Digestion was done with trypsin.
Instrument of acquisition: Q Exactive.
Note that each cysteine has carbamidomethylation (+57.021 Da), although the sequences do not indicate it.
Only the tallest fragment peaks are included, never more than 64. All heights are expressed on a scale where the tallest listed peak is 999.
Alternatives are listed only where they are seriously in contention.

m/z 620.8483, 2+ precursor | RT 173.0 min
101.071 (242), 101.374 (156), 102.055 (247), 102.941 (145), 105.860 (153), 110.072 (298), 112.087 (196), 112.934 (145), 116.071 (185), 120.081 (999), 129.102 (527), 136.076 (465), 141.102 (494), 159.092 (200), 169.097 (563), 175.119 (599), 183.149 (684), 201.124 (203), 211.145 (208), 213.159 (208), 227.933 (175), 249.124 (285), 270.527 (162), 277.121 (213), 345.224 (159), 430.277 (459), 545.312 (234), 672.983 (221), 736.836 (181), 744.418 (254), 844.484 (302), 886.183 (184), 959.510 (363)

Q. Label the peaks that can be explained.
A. 175.12 -> y1 +R | 430.28 -> y4 +VGV | 545.31 -> y5 +D | 844.48 -> y8 +SVL | 959.51 -> y9 +D | 169.10 -> b2 +AP | 141.10 -> a2 | 112.09 -> Imm-R-NH3

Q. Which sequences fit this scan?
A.
1. APIDSVLDVGVR (99%)

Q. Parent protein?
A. Flagellum-specific ATP synthase (fliI, A0ABR4RFI2), residues 180 to 191.

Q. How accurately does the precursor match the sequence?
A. The error is -0.2 ppm, given a calculated m/z of 620.8484.